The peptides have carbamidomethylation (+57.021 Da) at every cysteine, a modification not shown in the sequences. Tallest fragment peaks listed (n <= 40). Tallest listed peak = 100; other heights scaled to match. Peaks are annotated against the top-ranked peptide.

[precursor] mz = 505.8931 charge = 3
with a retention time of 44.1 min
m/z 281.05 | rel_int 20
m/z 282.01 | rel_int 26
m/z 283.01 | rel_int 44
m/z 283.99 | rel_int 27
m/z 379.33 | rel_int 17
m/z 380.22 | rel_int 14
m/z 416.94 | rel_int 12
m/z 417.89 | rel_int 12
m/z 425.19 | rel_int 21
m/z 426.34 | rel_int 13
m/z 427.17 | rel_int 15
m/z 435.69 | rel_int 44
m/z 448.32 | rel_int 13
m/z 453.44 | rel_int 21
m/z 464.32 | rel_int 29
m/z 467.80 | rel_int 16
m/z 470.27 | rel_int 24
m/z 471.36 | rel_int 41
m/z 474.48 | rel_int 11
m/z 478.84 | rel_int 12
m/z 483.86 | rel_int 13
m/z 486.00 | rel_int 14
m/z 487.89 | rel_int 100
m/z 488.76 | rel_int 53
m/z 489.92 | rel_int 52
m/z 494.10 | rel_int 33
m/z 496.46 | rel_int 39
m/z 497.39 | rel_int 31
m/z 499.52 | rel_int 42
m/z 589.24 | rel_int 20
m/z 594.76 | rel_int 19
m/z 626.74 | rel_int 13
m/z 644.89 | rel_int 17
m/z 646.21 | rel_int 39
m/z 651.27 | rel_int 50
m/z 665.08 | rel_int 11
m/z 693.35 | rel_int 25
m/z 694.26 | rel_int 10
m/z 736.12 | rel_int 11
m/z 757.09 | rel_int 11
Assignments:
435.69 b7(2+)
646.21 y6
464.32 b8(2+)
589.24 y5
379.33 b6(2+)
483.86 b9-H2O(2+)
757.09 b6
Call: MHECAQLGGELDR
Chance of being right: 90%
Modified residues: only the fixed ones | Formula: C60H98N20O22S2 | Matched intensity: 17% | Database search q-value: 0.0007 | Precursor neutral mass: 1514.657 Da

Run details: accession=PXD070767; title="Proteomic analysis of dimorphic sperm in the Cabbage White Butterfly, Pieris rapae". The biological source of the sample is Pieris rapae rapae. Sample details: health: wild-caught adult male. The proteins had been digested by trypsin. Instrument = Orbitrap Fusion Lumos; fragmentation = CID. Fragment masses are of low resolution, good to about 0.5 m/z.